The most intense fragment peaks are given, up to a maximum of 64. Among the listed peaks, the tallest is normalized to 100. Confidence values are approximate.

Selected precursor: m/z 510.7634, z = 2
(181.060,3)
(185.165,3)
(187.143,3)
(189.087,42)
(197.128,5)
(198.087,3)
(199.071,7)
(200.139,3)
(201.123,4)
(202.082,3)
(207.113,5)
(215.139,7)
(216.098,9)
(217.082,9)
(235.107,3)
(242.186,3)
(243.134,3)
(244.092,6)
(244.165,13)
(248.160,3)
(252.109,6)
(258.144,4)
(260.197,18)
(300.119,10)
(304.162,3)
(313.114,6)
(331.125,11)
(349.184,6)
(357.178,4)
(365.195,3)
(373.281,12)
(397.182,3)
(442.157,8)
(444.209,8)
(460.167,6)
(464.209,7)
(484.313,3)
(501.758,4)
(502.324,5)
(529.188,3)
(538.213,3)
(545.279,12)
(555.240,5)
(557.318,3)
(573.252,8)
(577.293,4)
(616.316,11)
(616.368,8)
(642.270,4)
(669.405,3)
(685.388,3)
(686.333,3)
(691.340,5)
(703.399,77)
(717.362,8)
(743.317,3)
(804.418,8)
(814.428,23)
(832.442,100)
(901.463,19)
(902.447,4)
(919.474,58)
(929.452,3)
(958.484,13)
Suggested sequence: TSESNELLK
Certainty: confident, 99%
Mods: none
Chemical formula: C42H73N11O18
Calculated monoisotopic mass: 1019.5135 Da
Matched intensity: 72%
Bond coverage: 7 of 8
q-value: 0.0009
From protein: Transcription initiation factor TFIID subunit 2 (TAF2, P23255)
Location: 827-835
Measured neutral mass: 1019.512 Da
Order taken from the database: L8-K9
Peaks accounted for:
(181.060,3) [?]
(185.165,3) [?]
(187.143,3) [?]
(189.087,42) [b2]
(197.128,5) [?]
(198.087,3) [?]
(199.071,7) [SE-H2O internal]
(200.139,3) [?]
(201.123,4) [?]
(202.082,3) [SN internal]
(207.113,5) [?]
(215.139,7) [EL-CO internal]
(216.098,9) [NE-CO internal]
(217.082,9) [SE internal]
(235.107,3) [?]
(242.186,3) [y2-H2O]
(243.134,3) [EL internal]
(244.092,6) [NE internal]
(244.165,13) [?]
(248.160,3) [?]
(252.109,6) [?]
(258.144,4) [?]
(260.197,18) [y2]
(300.119,10) [b3-H2O]
(304.162,3) [?]
(313.114,6) [ESN-H2O internal]
(331.125,11) [ESN internal]
(349.184,6) [?]
(357.178,4) [NEL internal]
(365.195,3) [?]
(373.281,12) [y3]
(397.182,3) [?]
(442.157,8) [?]
(444.209,8) [SNEL internal]
(460.167,6) [ESNE internal]
(464.209,7) [?]
(484.313,3) [y4-H2O]
(501.758,4) [precursor-H2O++]
(502.324,5) [y4]
(529.188,3) [?]
(538.213,3) [?]
(545.279,12) [?]
(555.240,5) [?]
(557.318,3) [?]
(573.252,8) [?]
(577.293,4) [?]
(616.316,11) [?]
(616.368,8) [y5]
(642.270,4) [?]
(669.405,3) [?]
(685.388,3) [y6-H2O]
(686.333,3) [?]
(691.340,5) [?]
(703.399,77) [y6]
(717.362,8) [?]
(743.317,3) [b7-H2O]
(804.418,8) [?]
(814.428,23) [y7-H2O]
(832.442,100) [y7]
(901.463,19) [y8-H2O]
(902.447,4) [y8-NH3]
(919.474,58) [y8]
(929.452,3) [?]
(958.484,13) [?]

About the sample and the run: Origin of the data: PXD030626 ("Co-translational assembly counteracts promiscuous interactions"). Sample origin: Saccharomyces cerevisiae. Recorded for this sample: material: affinity pull-down eluate. The protease used was trypsin. Data were collected on Orbitrap Fusion Lumos. These are deconvoluted peaks, so an ion of higher charge, the precursor included, can appear at its 1+ m/z.